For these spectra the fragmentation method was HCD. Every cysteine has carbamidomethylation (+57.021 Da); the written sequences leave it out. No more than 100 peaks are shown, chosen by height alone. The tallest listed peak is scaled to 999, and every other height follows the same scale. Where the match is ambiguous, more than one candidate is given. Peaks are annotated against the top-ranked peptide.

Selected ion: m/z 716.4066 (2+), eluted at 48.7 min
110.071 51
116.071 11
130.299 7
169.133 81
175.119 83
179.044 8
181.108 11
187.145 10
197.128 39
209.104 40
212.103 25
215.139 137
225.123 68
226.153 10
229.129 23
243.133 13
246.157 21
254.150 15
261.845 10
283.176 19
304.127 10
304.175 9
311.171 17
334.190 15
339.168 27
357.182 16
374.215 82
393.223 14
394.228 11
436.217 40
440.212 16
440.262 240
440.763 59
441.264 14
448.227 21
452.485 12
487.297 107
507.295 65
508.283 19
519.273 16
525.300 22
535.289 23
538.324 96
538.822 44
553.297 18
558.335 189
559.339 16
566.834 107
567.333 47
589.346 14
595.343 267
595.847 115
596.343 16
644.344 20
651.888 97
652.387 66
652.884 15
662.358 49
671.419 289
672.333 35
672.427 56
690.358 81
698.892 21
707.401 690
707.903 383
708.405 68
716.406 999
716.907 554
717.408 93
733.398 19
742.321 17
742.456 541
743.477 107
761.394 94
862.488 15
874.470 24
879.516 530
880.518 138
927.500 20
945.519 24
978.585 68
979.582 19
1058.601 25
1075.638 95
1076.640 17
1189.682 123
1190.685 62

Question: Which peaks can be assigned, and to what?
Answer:
175.119 y1
246.157 y2
374.215 y3
487.297 y4
558.335 y5
671.419 y6
742.456 y7
879.516 y8
440.262 y8++
978.585 y9
1075.638 y10
538.324 y10++
566.834 y11++
1189.682 y12
595.343 y12++
651.888 y13++
243.133 b2
553.297 b6
690.358 b7
761.394 b8
874.470 b9
945.519 b10
1058.601 b11
229.129 y2-NH3
862.488 y8-NH3
225.123 b2-H2O
339.168 b4-H2O
436.217 b5-H2O
535.289 b6-H2O
927.500 b10-H2O
215.139 a2
525.300 a6
662.358 a7
733.398 a8
707.401 p-H2O++
716.406 p++
169.133 internal-PV-CO
181.108 internal-HA-CO
197.128 internal-PV
209.104 internal-HA
212.103 internal-GGP
254.150 internal-GPV
311.171 internal-GGPV
334.190 internal-PVH
393.223 internal-HALA
589.346 internal-PVHALA
110.071 imm(H)
440.763 y8++ M+1
441.264 y8++ M+2
538.822 y10++ M+1
559.339 y5 M+1
567.333 y11++ M+1
595.847 y12++ M+1
596.343 y12++ M+2
652.387 y13++ M+1
652.884 y13++ M+2
672.427 y6 M+1
707.903 p-H2O++ M+1
708.405 p-H2O++ M+2
716.907 p++ M+1
717.408 p++ M+2
880.518 y8 M+1
979.582 y9 M+1
1076.640 y10 M+1
1190.685 y12 M+1

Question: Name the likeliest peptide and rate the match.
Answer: ELGGPVHALAIQAR [very high, 99%]